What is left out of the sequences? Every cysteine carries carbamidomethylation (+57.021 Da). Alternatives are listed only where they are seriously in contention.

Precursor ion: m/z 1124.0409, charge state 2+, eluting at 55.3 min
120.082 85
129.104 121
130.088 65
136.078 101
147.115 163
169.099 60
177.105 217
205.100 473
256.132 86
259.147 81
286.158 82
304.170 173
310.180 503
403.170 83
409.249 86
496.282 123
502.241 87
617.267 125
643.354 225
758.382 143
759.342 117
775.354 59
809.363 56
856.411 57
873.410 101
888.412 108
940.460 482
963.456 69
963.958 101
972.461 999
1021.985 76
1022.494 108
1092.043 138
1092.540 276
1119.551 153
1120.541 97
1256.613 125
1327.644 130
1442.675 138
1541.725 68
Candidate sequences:
#1 GFVPASM[Oxidation]VDAHFVDDFSVYK 99%
Modifications: oxidation on M7; Elemental formula: C104H147N23O31S; Precursor error: +14.2 ppm; Backbone bonds with an ion: 14 of 19; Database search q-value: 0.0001
Interpreted peaks:
y1: 147.115
y2: 310.180
y3: 409.249
y4: 496.282
y5: 643.354
y6: 758.382
y7: 873.410
y9: 1119.551
y10: 1256.613
y11: 1327.644
y12: 1442.675
y15++: 888.412
y18++: 1021.985
b2: 205.100
b3: 304.170
y1-H2O: 129.104
y1-NH3: 130.088
y15-CH4SO++: 856.411
y17-H2O++: 963.456
b3-H2O: 286.158
a2: 177.105
precursor-CH4SO++: 1092.043
internal-PA: 169.099
internal-PAS: 256.132
internal-PASM[Oxidation]: 403.170
internal-PASM[Oxidation]V: 502.241
internal-PASM[Oxidation]VD: 617.267
F immonium: 120.082
Y immonium: 136.078
y17-H2O++ iso1: 963.958
y18++ iso1: 1022.494
precursor-CH4SO++ iso1: 1092.540

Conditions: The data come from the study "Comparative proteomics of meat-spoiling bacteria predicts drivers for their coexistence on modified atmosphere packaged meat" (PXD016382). The sample: material: bacterial cells; medium: meat simulation medium; time: exponential growth phase. The digesting enzyme was trypsin. Data were collected with HCD fragmentation on Q Exactive HF-X.